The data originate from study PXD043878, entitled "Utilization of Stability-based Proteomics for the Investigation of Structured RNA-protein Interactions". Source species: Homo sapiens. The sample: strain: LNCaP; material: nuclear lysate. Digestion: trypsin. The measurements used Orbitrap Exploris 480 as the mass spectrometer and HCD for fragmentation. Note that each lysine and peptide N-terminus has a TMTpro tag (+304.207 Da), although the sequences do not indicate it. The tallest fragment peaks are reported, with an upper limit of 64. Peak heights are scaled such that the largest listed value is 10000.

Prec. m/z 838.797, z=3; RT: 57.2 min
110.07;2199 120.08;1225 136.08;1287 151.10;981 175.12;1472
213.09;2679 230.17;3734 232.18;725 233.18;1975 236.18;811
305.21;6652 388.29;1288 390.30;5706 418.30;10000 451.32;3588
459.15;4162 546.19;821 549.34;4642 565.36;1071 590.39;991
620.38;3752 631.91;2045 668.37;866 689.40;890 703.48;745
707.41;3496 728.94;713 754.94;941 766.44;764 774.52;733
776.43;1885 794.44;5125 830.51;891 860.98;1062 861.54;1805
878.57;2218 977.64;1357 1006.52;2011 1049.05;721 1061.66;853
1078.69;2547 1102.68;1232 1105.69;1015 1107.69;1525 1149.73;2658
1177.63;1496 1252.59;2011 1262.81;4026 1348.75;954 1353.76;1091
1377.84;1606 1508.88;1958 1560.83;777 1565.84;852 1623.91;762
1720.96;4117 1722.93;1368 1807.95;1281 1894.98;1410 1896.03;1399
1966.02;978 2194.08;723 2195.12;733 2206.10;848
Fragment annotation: 451.32 is y1 +K; 878.57 is y5; 977.64 is y6 +V; 1078.69 is y7 +T; 1149.73 is y8 +A; 1262.81 is y9 +L; 631.91 is y9++; 1377.84 is y10 +D; 1508.88 is y11 +M; 754.94 is y11++; 1623.91 is y12 +D; 1720.96 is y13 +P; 860.98 is y13++; 1049.05 is y17++; 418.30 is b1 +I; 549.34 is b2 +M; 620.38 is b3 +A; 707.41 is b4 +S; 794.44 is b5 +S; 1006.52 is b7 +PD; 1252.59 is b9 +MD; 590.39 is y2-NH3; 703.48 is y3-NH3; 774.52 is y4-NH3; 861.54 is y5-NH3; 1061.66 is y7-NH3; 689.40 is b4-H2O; 776.43 is b5-H2O; 390.30 is a1; 766.44 is a5; 213.09 is internal PD; 459.15 is internal PDMD; 305.21 is cleaved tag
Best match: IMASSPDMDLATVSALRK, 99%
Modifications: only the fixed ones
Molecular formula: C96[13C]14H190N24[15N]4O33S2
Calculated mass: 2513.3843 Da
Bonds covered: 14 of 17
From protein: Pyrroline-5-carboxylate reductase 1, mitochondrial (PYCR1, P32322)
Taxon: Homo sapiens